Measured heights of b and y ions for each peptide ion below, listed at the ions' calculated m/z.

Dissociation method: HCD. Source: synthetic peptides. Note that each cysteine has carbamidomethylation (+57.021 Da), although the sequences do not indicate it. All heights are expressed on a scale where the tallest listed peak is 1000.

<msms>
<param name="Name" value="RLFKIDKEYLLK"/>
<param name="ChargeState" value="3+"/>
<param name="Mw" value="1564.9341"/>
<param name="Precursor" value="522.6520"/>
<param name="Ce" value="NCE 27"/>
<mz>147.113 187.144 260.197 329.724 387.237 397.245 417.261 451.285 454.758 511.300 515.806 536.344 545.356 597.338 653.880 658.440 665.387 710.422 773.467 793.482 908.509</mz>
<intensity>460 20 610 110 220 110 70 240 90 160 120 60 310 140 660 80 150 1000 130 200 210</intensity>
<ann>"y1" "y3^2+" "y2" "b5^2+" "b6^2+" "y6^2+" "b3" "b7^2+" "y7^2+" "y8^2+" "b8^2+" "y4" "b4" "b9^2+" "b10^2+" "b5" "y5" "b11^2+" "b6" "y6" "y7"</ann>
</msms>

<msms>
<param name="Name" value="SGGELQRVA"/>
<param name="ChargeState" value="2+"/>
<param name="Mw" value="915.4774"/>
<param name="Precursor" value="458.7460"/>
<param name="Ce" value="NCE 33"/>
<mz>145.061 189.123 202.082 293.687 331.125 345.224 364.688 386.719 415.230 444.209 473.283 586.367 715.410 728.369 772.431 827.437 829.453</mz>
<intensity>390 70 300 60 230 320 110 10 20 40 750 1000 210 110 420 20 200</intensity>
<ann>"b2" "y2" "b3" "y5^2+" "b4" "y3" "b7^2+" "y7^2+" "y8^2+" "b5" "y4" "y5" "y6" "b7" "y7" "b8" "y8"</ann>
</msms>

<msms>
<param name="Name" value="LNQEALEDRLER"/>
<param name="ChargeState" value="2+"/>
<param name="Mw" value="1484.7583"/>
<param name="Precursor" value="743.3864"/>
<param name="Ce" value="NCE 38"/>
<mz>175.119 228.134 304.162 356.193 409.212 417.246 465.754 485.235 501.272 565.794 573.347 629.823 686.844 688.374 817.416 930.500 1001.537 1069.527 1130.580 1311.654</mz>
<intensity>1000 360 110 200 20 390 70 80 370 40 300 170 290 80 50 60 60 80 20 170</intensity>
<ann>"y1" "b2" "y2" "b3" "y6^2+" "y3" "y7^2+" "b4" "y8^2+" "y9^2+" "y4" "y10^2+" "y11^2+" "y5" "y6" "y7" "y8" "b9" "y9" "b11"</ann>
</msms>

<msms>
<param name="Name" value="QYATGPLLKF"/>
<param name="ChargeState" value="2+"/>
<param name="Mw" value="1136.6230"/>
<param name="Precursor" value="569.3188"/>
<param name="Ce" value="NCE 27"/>
<mz>166.086 292.129 294.181 309.205 337.715 363.166 388.239 407.265 423.758 464.214 486.779 520.349 617.402 674.424 731.372 775.471 844.456 846.508 972.551 1009.572</mz>
<intensity>540 290 870 90 40 180 110 200 40 30 100 40 420 860 70 650 90 1000 30 160</intensity>
<ann>"y1" "b2" "y2" "y5^2+" "y6^2+" "b3" "y7^2+" "y3" "y8^2+" "b4" "b9^2+" "y4" "y5" "y6" "b7" "y7" "b8" "y8" "b9" "y9"</ann>
</msms>

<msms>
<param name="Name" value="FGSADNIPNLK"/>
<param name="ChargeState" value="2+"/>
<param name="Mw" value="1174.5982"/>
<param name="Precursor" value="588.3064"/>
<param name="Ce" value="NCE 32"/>
<mz>147.113 205.097 260.197 292.129 374.240 471.293 478.193 584.377 592.236 698.420 705.320 813.446 884.484 971.516 1028.537</mz>
<intensity>50 250 60 110 50 1000 30 90 10 110 20 190 100 110 150</intensity>
<ann>"y1" "b2" "y2" "b3" "y3" "y4" "b5" "y5" "b6" "y6" "b7" "y7" "y8" "y9" "y10"</ann>
</msms>

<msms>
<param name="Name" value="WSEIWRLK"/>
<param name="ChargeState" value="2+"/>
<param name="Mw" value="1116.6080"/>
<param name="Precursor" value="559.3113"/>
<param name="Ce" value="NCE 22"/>
<mz>147.113 260.197 274.119 403.161 416.298 422.756 429.716 466.272 486.259 516.245 602.377 702.325 715.461 844.504 858.426 931.536 971.510</mz>
<intensity>240 180 540 440 280 490 20 390 70 290 1000 60 640 970 150 720 220</intensity>
<ann>"y1" "y2" "b2" "b3" "y3" "y6^2+" "b6^2+" "y7^2+" "b7^2+" "b4" "y4" "b5" "y5" "y6" "b6" "y7" "b7"</ann>
</msms>

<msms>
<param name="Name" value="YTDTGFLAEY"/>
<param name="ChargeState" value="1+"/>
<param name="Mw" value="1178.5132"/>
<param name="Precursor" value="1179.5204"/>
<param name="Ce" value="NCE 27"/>
<mz>182.081 265.118 311.124 380.145 382.161 481.193 495.245 538.214 642.313 685.283 699.335 798.367 800.383 869.404 998.447</mz>
<intensity>30 150 120 180 110 150 130 270 100 1000 30 710 80 600 430</intensity>
<ann>"y1" "b2" "y2" "b3" "y3" "b4" "y4" "b5" "y5" "b6" "y6" "b7" "y7" "b8" "b9"</ann>
</msms>

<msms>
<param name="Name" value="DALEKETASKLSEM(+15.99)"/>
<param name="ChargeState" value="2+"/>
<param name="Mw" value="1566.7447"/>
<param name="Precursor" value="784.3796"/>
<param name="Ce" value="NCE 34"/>
<mz>166.053 187.071 295.096 300.155 382.128 429.198 495.212 537.277 557.293 570.284 593.819 623.307 634.806 637.335 686.336 691.348 701.857 710.339 726.866 781.376 787.383 858.420 882.424 945.452 1011.466 1073.547 1139.561 1186.631 1268.604 1273.663 1402.706</mz>
<intensity>1000 660 230 830 360 370 150 40 70 320 110 220 150 100 350 100 130 350 70 240 180 170 450 130 410 100 230 160 40 50 50</intensity>
<ann>"y1" "b2" "y2" "b3" "y3" "b4" "y4" "b10^2+" "b5" "y10^2+" "b11^2+" "y5" "y11^2+" "b12^2+" "b6" "y12^2+" "b13^2+" "y6" "y13^2+" "y7" "b7" "b8" "y8" "b9" "y9" "b10" "y10" "b11" "y11" "b12" "b13"</ann>
</msms>

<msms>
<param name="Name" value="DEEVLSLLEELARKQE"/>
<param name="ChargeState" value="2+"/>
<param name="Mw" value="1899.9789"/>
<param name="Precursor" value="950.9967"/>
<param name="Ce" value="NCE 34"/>
<mz>245.077 276.119 374.119 404.214 473.188 560.315 586.272 614.848 631.352 658.364 673.304 714.906 744.436 764.441 786.388 828.962 873.479 877.470 893.483 899.472 1002.521 1115.605 1228.690 1315.722</mz>
<intensity>430 30 1000 50 390 80 70 20 110 50 50 50 90 30 20 20 120 20 10 10 190 200 50 30</intensity>
<ann>"b2" "y2" "b3" "y3" "b4" "y4" "b5" "y10^2+" "y5" "y11^2+" "b6" "y12^2+" "y6" "y13^2+" "b7" "y14^2+" "y7" "b15^2+" "y15^2+" "b8" "y8" "y9" "y10" "y11"</ann>
</msms>

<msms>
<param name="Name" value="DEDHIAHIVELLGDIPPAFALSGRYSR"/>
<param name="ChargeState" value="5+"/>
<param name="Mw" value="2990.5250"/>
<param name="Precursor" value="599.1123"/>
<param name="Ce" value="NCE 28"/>
<mz>175.119 408.888 409.675 441.239 455.249 466.217 497.163 515.751 528.783 564.301 580.273 610.247 612.828 636.815 661.354 681.284 693.357 717.896 721.867 779.381 803.920 804.413 818.343 835.923 931.427 1030.495 1159.538 1272.622 1557.754</mz>
<intensity>10 90 20 870 10 30 10 40 50 80 380 20 1000 400 760 10 100 20 50 490 20 20 30 20 30 40 40 20 20</intensity>
<ann>"y1" "y11^3+" "b7^2+" "y12^3+" "y8^2+" "b8^2+" "b4" "b9^2+" "y9^2+" "y10^2+" "b10^2+" "b5" "y11^2+" "b11^2+" "y12^2+" "b6" "b12^2+" "y13^2+" "b13^2+" "b14^2+" "y15^2+" "b23^3+" "b7" "b15^2+" "b8" "b9" "b10" "b11" "b14"</ann>
</msms>

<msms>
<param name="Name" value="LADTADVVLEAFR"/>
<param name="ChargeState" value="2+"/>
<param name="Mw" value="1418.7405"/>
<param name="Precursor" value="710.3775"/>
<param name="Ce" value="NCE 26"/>
<mz>175.119 185.128 300.155 322.187 393.224 401.203 472.240 522.267 560.803 587.267 618.317 635.351 653.836 686.336 734.420 785.404 833.488 898.488 948.515 1019.552 1027.531 1120.600 1235.627 1306.664</mz>
<intensity>110 510 450 150 310 340 230 420 20 230 30 700 20 250 1000 120 350 40 860 470 20 240 460 100</intensity>
<ann>"y1" "b2" "b3" "y2" "y3" "b4" "b5" "y4" "y10^2+" "b6" "y11^2+" "y5" "y12^2+" "b7" "y6" "b8" "y7" "b9" "y8" "y9" "b10" "y10" "y11" "y12"</ann>
</msms>

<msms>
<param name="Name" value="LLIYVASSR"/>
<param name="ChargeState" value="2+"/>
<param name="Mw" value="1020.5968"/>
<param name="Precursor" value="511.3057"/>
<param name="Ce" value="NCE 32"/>
<mz>175.119 227.175 262.151 340.259 341.680 349.183 398.222 420.220 503.323 519.289 682.352 795.436 908.520</mz>
<intensity>50 680 10 90 10 80 10 300 10 500 1000 850 90</intensity>
<ann>"y1" "b2" "y2" "b3" "y6^2+" "y3" "y7^2+" "y4" "b4" "y5" "y6" "y7" "y8"</ann>
</msms>

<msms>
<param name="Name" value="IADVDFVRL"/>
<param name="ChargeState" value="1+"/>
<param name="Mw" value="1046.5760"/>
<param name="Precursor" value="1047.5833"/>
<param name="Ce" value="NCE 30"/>
<mz>288.203 300.155 387.271 399.224 514.251 534.340 649.367 661.319 748.435 760.388 863.462 916.489 934.499</mz>
<intensity>70 120 50 30 110 870 40 90 940 50 50 130 1000</intensity>
<ann>"y2" "b3" "y3" "b4" "b5" "y4" "y5" "b6" "y6" "b7" "y7" "b8" "y8"</ann>
</msms>

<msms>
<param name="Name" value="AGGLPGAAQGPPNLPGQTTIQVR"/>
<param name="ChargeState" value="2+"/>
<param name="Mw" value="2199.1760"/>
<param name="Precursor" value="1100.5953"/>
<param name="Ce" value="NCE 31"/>
<mz>175.119 186.087 274.187 299.171 396.224 402.246 453.246 515.330 524.283 595.320 616.378 710.899 717.425 723.378 739.410 780.400 803.439 838.958 845.484 877.453 902.505 951.513 999.558 1008.055 1088.548 1112.642 1201.632 1226.685 1323.738 1420.791 1477.812 1605.871 1676.908 1804.966 1902.019</mz>
<intensity>120 70 70 50 30 160 40 50 130 120 70 330 100 100 30 120 20 10 30 20 70 500 1000 10 20 140 50 40 140 460 510 130 90 30 50</intensity>
<ann>"y1" "b3" "y2" "b4" "b5" "y3" "b6" "y4" "b7" "b8" "y5" "y13^2+" "y6" "b9" "y14^2+" "b10" "y15^2+" "y16^2+" "y7" "b11" "y8" "y19^2+" "y9" "y20^2+" "b13" "y10" "b14" "y11" "y12" "y13" "y14" "y15" "y16" "y18" "y19"</ann>
</msms>